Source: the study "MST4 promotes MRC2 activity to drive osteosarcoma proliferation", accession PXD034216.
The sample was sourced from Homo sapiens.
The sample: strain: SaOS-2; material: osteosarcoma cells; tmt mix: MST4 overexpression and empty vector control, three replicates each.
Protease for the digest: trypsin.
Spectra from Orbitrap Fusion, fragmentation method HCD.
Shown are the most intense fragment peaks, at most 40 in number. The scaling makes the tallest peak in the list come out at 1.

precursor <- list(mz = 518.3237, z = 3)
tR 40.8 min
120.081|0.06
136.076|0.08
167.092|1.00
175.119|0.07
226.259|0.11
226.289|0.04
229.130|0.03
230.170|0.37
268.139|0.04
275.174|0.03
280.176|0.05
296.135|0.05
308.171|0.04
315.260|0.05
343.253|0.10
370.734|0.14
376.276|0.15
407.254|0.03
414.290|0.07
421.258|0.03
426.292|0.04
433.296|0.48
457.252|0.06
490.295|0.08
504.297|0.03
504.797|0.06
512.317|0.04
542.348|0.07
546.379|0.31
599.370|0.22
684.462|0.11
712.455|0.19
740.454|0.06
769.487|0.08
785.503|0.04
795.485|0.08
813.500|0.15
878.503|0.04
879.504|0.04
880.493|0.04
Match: (tmt)-LAQGLTH(cam)LGK(tmt) (0.90)
Mods: a TMT 6/10/11-plex tag on the N-terminus, carbamidomethylation on H7 and a TMT 6/10/11-plex tag on K10
Chemical formula: C64[13C]8H123N17[15N]2O18
Matched intensity: 61%
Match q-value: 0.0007
Protein: 26S proteasome non-ATPase regulatory subunit 2 (PSMD2, Q13200)
Protein positions: 764-773
Observed mass: 1551.949 Da
Order not fixed by the main ion series: none
Matched peaks:
230.170,tag ion
268.139,int TH(cam)-CO
280.176,int H(cam)L-CO
296.135,int TH(cam)
308.171,int H(cam)L
315.260,a1
343.253,b1
370.734,y4²⁺
376.276,y1
414.290,b2
421.258,y5²⁺
433.296,y2
504.297,b7²⁺
512.317,precursor-H2O³⁺
542.348,b3
546.379,y3
599.370,b4
684.462,a5
712.455,b5
740.454,y4
785.503,a6
795.485,b6-H2O
813.500,b6